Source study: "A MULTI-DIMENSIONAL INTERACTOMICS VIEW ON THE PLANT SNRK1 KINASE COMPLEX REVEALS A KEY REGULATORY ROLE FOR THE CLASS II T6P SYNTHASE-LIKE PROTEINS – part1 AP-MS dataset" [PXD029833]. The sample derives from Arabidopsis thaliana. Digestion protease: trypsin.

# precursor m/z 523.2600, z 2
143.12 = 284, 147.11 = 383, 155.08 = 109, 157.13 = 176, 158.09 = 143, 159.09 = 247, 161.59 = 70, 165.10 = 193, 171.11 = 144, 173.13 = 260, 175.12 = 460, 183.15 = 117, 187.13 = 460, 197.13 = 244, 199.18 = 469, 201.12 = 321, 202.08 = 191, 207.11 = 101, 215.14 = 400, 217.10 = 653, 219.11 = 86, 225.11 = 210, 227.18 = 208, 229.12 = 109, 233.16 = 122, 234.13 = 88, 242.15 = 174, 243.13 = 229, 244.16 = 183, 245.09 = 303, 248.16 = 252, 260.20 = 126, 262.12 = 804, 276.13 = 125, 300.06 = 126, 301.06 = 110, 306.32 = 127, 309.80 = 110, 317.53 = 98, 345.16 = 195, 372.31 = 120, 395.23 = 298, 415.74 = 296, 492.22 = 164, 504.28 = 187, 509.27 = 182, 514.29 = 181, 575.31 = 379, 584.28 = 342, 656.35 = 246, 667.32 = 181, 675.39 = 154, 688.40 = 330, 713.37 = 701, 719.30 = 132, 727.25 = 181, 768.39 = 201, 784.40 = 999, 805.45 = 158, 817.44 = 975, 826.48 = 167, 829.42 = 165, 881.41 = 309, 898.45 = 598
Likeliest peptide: FNAGFNFTK
How sure: high, 99%
Mods: none
Monoisotopic mass: 1044.5029 Da
Precursor mass error: +2.5 ppm
Cleavages seen: 8 of 8
Stretches of unproven order: none
Explained peaks:
* 147.11 = y_1
* 234.13 = a_2
* 245.09 = b_2-NH3
* 248.16 = y_2
* 262.12 = b_2
* 276.13 = int. AGF
* 395.23 = y_3
* 509.27 = y_4
* 656.35 = y_5
* 713.37 = y_6
* 784.40 = y_7
* 881.41 = y_8-NH3
* 898.45 = y_8